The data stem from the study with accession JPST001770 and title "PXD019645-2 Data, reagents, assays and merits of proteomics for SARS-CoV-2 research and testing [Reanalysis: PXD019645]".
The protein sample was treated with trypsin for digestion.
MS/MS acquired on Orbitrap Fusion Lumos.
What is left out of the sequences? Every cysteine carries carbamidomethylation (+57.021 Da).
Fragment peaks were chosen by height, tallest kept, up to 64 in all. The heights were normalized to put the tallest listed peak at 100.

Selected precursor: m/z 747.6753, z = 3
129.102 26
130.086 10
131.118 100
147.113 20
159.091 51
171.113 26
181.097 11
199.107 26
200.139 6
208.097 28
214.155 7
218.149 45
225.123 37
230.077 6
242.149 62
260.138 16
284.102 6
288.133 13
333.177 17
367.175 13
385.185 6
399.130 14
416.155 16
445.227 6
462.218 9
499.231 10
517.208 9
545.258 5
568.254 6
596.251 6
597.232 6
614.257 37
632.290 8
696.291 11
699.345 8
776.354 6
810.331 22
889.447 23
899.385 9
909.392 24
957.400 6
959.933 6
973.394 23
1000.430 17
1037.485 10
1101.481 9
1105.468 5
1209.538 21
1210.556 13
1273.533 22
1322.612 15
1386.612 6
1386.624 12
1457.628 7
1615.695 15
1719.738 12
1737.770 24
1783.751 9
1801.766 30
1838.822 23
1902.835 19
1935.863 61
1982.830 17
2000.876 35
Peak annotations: 242.149 b2 | 1935.863 y17-CH4SO | 159.091 imm(W) | 218.149 y2 | 225.123 b2-NH3 | 614.257 PTWND internal | 1801.766 y15 | 129.102 y1-H2O | 909.392 y8-CH4SO | 1737.770 y15-CH4SO | 1838.822 y16-CH4SO | 973.394 y8 | 1273.533 y11 | 810.331 y7 | 1209.538 y11-CH4SO | 147.113 y1 | 1902.835 y16 | 333.177 y3 | 1982.830 y17-NH3 | 1000.430 y17^2 | 416.155 WND internal | 1322.612 y12-CH4SO | 1615.695 y14 | 367.175 PTW-H2O internal | 1386.624 y12 | 696.291 y6 | 499.231 PTWN internal | 1037.485 y9-CH4SO | 130.086 y1-NH3 | 517.208 TWND internal | 462.218 y4 | 1101.481 y9 | 1783.751 y15-H2O | 632.290 y6-CH4SO | 214.155 a2 | 385.185 PTW internal | 200.139 y2-H2O | 545.258 y5-CH4SO
First choice: LQPTWNDLGDKYNSM[Oxidation]EDAK (prob. 99%)
Mods: oxidation on M15 | Elemental formula: C96H145N25O35S | Precursor mass error: -0.7 ppm | Share of listed intensity explained: 66% | Cleavages seen: 14 of 18 | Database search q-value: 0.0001 | Precursor neutral mass: 2240.004 Da